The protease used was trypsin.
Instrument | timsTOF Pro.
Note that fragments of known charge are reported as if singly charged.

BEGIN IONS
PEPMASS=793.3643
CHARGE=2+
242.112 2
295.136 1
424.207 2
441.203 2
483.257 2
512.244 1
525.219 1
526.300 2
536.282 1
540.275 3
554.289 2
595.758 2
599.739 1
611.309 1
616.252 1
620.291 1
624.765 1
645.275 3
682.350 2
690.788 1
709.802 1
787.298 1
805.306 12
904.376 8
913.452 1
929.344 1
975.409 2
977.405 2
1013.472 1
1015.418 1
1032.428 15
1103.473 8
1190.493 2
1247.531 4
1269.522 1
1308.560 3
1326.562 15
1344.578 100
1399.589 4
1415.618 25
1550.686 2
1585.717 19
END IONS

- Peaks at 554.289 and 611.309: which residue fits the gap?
  The spacing comes out at 57.020. That corresponds to glycine (G), residue mass 57.021.

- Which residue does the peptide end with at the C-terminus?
  K (lysine).

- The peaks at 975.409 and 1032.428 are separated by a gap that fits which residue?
  Difference 57.019, in line with glycine (G) (residue mass 57.021).

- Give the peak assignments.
  y5 = 645.275, y6 +C(cam) = 805.306, y7 +V = 904.376, y8 +A = 975.409, y9 +G = 1032.428, y10 +A = 1103.473, y11 +S = 1190.493, y11++ = 595.758, y12 +G = 1247.531, y13 +P = 1344.578, y14 +A = 1415.618, b6 = 483.257, b7 +A = 554.289, b8 +G = 611.309, b9 +A = 682.350, y6-H2O = 787.298, y9-NH3 = 1015.418, y13-H2O = 1326.562, b7-H2O = 536.282, a7 = 526.300, p = 1585.717, int PGS = 242.112

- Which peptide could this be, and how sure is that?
  1. GLAPGSAGAVC(cam)C(cam)NHSK, probability 99%